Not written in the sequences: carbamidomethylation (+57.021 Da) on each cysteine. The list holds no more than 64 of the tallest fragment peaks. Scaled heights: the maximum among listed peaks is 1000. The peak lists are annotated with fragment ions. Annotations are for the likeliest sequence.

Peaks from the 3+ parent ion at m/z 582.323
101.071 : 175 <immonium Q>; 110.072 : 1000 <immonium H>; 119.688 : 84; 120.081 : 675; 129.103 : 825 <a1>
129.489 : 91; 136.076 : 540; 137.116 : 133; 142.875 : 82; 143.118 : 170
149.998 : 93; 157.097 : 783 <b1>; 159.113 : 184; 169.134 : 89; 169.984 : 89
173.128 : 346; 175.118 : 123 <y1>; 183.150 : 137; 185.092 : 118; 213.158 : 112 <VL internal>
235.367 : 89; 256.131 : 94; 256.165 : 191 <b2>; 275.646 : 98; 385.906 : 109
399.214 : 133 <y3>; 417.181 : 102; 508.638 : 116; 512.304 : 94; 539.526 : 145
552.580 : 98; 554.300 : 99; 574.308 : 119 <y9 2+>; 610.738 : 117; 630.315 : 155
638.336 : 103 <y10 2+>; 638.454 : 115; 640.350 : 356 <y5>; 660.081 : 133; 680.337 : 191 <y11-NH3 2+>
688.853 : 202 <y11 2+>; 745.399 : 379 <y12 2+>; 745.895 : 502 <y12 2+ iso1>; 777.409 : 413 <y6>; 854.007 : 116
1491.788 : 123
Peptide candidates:
- [Carbamyl]-LVLTQEQLHQLHSR: 99%
Modifications: carbamylation on the N-terminus
Elemental formula: C75H125N25O23
Calculated mass: 1743.9380 Da
Protein match: Dynactin subunit 1 (DCTN1, Q14203)
Protein positions: 1262-1275
Organism: Homo sapiens
Observed mass: 1743.947 Da
Order not shown by the fragments: E6-L8, Q10-L11, H12-S13

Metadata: This sample is of Homo sapiens origin. Recorded for this sample: material: cultured cells; method: SILAC triplex (light, medium, heavy), Q Exactive HCD DDA; mixed cell types: embryonic stem cells, embryonic stem cell-derived MSC, bone marrow-derived MSC; extract: nuclear protein fraction; fraction: 9. The digestion used trypsin. Fragmentation method: HCD.